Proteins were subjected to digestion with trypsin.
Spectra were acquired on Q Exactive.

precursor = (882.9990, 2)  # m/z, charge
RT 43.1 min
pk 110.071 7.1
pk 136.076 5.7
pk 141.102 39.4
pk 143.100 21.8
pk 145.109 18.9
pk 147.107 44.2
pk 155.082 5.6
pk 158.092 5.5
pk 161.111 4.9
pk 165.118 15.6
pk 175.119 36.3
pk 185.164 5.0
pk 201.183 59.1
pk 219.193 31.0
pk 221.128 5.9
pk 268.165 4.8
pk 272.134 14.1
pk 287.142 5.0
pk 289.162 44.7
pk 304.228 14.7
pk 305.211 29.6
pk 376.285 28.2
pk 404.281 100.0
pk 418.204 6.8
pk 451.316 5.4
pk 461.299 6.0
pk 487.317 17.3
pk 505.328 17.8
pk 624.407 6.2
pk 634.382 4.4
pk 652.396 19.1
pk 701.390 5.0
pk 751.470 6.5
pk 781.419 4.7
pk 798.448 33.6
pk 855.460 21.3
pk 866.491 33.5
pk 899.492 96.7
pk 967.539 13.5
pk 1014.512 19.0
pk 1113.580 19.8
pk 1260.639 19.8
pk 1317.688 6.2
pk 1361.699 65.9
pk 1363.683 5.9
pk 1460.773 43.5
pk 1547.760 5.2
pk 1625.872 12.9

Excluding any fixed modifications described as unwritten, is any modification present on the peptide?
Yep: an iTRAQ 8-plex tag on the N-terminus.

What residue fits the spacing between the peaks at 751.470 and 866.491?
Gap of 115.021 observed, consistent with residue mass 115.027 for aspartate (D).

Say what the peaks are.
175.119 = y1+ +R, 289.162 = y2+ +N, 418.204 = y3+ +E, 701.390 = y6+ +GII, 798.448 = y7+ +P, 899.492 = y8+ +T, 1014.512 = y9+ +D, 1113.580 = y10+ +V, 1260.639 = y11+ +F, 1361.699 = y12+ +T, 404.281 = b1+ +(+304.21)-V, 505.328 = b2+ +T, 652.396 = b3+ +F, 751.470 = b4+ +V, 866.491 = b5+ +D, 967.539 = b6+ +T, 158.092 = y1-NH3+, 272.134 = y2-NH3+, 781.419 = y7-NH3+, 487.317 = b2-H2O+, 634.382 = b3-H2O+, 376.285 = a1+, 624.407 = a3+, 155.082 = internal PG, 268.165 = internal PGI, 305.211 = cleaved tag

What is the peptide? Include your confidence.
(+304.21)-VTFVDTPGIIENR (probable, 90%)

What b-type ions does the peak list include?
b1, b2, b3, b4, b5 and b6.